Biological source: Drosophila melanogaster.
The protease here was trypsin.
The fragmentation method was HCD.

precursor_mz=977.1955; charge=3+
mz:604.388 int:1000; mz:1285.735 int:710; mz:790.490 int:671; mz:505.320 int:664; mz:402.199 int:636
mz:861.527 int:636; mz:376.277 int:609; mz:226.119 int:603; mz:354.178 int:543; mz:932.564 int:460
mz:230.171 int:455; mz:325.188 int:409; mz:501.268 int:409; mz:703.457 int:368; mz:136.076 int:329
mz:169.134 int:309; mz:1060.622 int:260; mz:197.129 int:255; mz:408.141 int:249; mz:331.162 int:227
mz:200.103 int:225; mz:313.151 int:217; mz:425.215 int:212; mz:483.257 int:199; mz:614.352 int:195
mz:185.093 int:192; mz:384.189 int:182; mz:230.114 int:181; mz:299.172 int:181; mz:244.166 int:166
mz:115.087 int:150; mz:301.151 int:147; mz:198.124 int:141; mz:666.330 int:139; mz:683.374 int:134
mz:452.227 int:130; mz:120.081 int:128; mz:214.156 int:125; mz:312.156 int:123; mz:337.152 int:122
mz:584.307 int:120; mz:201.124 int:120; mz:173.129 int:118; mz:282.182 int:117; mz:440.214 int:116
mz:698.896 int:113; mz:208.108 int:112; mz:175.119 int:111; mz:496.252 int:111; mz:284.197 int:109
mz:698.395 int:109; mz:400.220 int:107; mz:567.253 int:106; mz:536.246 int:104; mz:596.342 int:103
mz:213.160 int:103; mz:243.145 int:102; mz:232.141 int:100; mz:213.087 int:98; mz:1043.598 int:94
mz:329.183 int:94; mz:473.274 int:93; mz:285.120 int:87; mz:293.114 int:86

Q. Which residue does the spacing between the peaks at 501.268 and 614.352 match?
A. Taking the difference yields 113.084, in agreement with leucine or isoleucine (L/I), residue mass 113.084.

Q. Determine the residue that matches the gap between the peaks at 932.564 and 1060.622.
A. Between the peaks lies a gap of 128.058, matching glutamine (Q), for which the residue mass is 128.059.

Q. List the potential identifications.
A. TTQAVIVSIYEDPVQPQQAASVVEK[TMT6plex] (very strong, 99%)

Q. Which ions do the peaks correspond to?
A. 136.076 immonium Y; 169.134 int(PV-CO); 173.129 int(SI-CO); 185.093 b2-H2O; 197.129 int(PV); 198.124 int(QP-CO); 200.103 int(QA); 201.124 int(SI); 213.087 int(DP); 213.160 int(VI); 226.119 int(QP); 230.114 int(TQ); 230.171 tag ion; 284.197 int(AVI); 293.114 int(YE); 299.172 int(QAV); 301.151 int(TQA); 312.156 int(DPV); 313.151 b3-H2O; 325.188 int(PVQ); 329.183 int(AASV); 331.162 b3; 354.178 int(QPQ); 376.277 y1; 384.189 b4-H2O; 400.220 int(TQAV); 402.199 b4; 408.141 int(YED); 425.215 int(PQQA); 440.214 int(DPVQ); 473.274 a5; 483.257 b5-H2O; 496.252 int(PQQAA); 501.268 b5; 505.320 y2; 596.342 b6-H2O; 604.388 y3; 614.352 b6; 698.395 y11-H2O++; 698.896 y11-H2O++ iso1; 703.457 y4; 790.490 y5; 861.527 y6; 932.564 y7; 1043.598 y8-NH3; 1060.622 y8; 1285.735 y10

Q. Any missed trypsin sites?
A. The peptide contains none.